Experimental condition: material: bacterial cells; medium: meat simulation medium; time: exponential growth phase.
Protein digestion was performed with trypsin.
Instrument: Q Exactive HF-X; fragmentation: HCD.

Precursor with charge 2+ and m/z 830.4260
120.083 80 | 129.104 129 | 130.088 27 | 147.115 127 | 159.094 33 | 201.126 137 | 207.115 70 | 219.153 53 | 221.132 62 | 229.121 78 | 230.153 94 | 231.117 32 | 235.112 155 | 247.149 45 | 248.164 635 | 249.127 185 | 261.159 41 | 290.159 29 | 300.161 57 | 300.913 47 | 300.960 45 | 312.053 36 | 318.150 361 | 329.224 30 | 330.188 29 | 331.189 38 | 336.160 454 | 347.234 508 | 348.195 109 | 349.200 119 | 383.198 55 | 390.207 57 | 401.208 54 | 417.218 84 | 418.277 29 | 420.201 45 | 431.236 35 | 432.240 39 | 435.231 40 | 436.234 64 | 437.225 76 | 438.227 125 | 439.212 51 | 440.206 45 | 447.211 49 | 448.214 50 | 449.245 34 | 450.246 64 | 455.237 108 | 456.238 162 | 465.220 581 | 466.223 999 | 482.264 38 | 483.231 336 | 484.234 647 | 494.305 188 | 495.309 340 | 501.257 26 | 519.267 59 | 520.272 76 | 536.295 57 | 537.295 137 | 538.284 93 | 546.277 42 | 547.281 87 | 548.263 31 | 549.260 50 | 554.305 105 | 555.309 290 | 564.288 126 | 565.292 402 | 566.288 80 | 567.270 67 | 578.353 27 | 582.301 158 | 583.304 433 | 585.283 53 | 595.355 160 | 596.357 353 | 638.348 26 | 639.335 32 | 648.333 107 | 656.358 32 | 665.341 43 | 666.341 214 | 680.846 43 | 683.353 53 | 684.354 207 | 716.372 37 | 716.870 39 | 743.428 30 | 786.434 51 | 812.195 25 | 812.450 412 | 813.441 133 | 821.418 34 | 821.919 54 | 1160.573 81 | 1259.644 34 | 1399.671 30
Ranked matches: {"DIATVGEIARDEENK": 0.90}
Chemical formula: C68H114N20O28; Explained intensity: 9%; Backbone bonds with an ion: 7 of 14; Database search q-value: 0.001; Source protein: Acetaldehyde dehydrogenase (BTBSAS_20015, A0A1D2LUF8); Location: 84-98; Organism: Brochothrix thermosphacta; Stretches of unproven order: D1-I2, G6-E12
Fragment ions:
ion	m/z
y1	147.115
y2	261.159
y3	390.207
y10	1160.573
y11	1259.644
y12²⁺	680.846
y13²⁺	716.372
b2	229.121
b3	300.161
b4	401.208
b13	1399.671
y1-H2O	129.104
y1-NH3	130.088
b4-H2O	383.198
b5-H2O	482.264
a2	201.126
p-H2O²⁺	821.418
p-NH3²⁺	821.919
y13²⁺ iso1	716.870